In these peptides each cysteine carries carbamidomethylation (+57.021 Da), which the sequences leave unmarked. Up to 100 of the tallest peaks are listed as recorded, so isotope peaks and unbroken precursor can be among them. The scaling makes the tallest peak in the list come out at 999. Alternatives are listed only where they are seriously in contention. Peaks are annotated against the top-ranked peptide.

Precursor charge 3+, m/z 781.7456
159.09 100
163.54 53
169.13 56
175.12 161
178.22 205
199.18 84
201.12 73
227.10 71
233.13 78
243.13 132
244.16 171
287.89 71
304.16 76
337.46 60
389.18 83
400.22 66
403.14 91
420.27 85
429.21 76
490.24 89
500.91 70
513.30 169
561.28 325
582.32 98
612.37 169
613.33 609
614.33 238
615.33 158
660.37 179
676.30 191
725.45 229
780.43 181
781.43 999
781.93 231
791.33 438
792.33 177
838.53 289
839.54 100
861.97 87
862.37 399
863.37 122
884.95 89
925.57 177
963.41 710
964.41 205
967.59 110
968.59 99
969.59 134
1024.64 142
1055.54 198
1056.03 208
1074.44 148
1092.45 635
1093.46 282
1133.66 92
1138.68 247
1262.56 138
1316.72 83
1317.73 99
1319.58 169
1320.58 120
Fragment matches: 175.12 [y1], 304.16 [y2], 490.24 [y3], 561.28 [y4], 676.30 [y5], 791.33 [y6], 862.37 [y7], 963.41 [y8], 1092.45 [y9], 1262.56 [y11], 1319.58 [y12], 400.22 [b4], 513.30 [b5], 612.37 [b6], 725.45 [b7], 838.53 [b8], 925.57 [b9], 1024.64 [b10], 1138.68 [b12], 1074.44 [y9-H2O], 201.12 [IS internal], 243.13 [IE internal], 159.09 [imm. W], 792.33 [y6 iso1], 839.54 [b8 iso1], 863.37 [y7 iso1], 964.41 [y8 iso1], 1093.46 [y9 iso1], 1320.58 [y12 iso1]
Best hit: VGDKLVLISVGGIETADDAWER
P(correct): 99%
Molecular formula: C103H167N27O35; Calculated mass: 2342.2118 Da; Mass error: +1.4 ppm; Share of listed intensity explained: 55%; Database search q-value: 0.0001; Protein match: Dihydroorotate dehydrogenase (quinone) (pyrD, A0QZY9); Position in protein: 283-304; Species: Mycolicibacterium smegmatis; Precursor neutral mass: 2342.215 Da; Stretches of unproven order: V1-K4

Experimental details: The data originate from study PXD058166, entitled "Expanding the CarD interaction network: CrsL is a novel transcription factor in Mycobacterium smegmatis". Organism: Mycolicibacterium smegmatis. Sample conditions: material: cells; genotype: ApeB-FLAG; treatment: anhydrotetracycline induction; dose: 10 ng/mL anhydrotetracycline; time: stationary phase (24 h); medium: Middlebrook 7H9 with 0.2% glycerol and 0.05% Tween 80; extract: anti-FLAG immunoprecipitation eluate. The peptides result from digestion with trypsin. The instrument was Orbitrap Fusion Lumos, and the fragmentation method was HCD.